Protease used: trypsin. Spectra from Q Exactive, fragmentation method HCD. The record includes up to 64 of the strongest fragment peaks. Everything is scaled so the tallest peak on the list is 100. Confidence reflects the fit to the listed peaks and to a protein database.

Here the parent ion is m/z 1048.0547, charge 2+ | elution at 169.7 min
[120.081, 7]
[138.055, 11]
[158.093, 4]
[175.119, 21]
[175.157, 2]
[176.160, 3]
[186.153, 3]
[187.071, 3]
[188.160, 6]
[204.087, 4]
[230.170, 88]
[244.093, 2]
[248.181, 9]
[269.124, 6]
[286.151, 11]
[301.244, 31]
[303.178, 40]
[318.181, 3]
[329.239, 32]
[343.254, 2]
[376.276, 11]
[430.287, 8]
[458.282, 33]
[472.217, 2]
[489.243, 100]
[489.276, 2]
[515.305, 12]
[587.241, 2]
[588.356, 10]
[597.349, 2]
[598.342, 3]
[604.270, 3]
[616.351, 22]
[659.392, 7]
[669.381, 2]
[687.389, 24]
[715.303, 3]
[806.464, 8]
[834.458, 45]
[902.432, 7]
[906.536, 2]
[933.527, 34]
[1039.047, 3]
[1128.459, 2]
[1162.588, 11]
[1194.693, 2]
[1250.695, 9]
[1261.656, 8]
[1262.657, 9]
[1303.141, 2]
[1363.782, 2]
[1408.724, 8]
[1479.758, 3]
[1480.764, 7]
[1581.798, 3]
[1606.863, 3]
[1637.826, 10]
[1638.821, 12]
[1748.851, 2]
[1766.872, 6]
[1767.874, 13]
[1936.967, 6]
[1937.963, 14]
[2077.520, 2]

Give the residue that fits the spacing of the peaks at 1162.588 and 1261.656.
The residue mass of valine (V) is 99.068, which matches the gap of 99.068.

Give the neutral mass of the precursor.
By the relation M = (m/z − 1.00728) × 2, M is 2094.095 Da.

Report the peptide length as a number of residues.
The peptide is 17 residues long.

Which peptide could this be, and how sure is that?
{"[TMT6plex]-VEGTAFVIFGIQDGEQR": 0.99}

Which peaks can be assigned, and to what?
120.081	immonium F
158.093	y1-NH3
175.119	y1
187.071	internal EG
230.170	whole tag
244.093	internal QD
286.151	y2-NH3
301.244	a1
303.178	y2
318.181	internal AFV
329.239	b1
430.287	a2
458.282	b2
472.217	y4-NH3
489.243	y4
515.305	b3
587.241	y5-NH3
588.356	a4
598.342	b4-H2O
604.270	y5
616.351	b4
659.392	a5
669.381	b5-H2O
687.389	b5
715.303	y6-NH3
806.464	a6
834.458	b6
902.432	y8
933.527	b7
1039.047	prec-H2O++
1162.588	y10
1250.695	b10
1261.656	y11
1262.657	y11 isotope
1363.782	b11
1408.724	y12
1479.758	y13
1606.863	b13
1637.826	y15
1638.821	y15 isotope
1748.851	y16-H2O
1766.872	y16

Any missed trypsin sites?
Missed cleavages: none.

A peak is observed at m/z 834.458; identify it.
The ion b6 accounts for m/z 834.458: the first 6 residues (VEGTAF), charge 1+.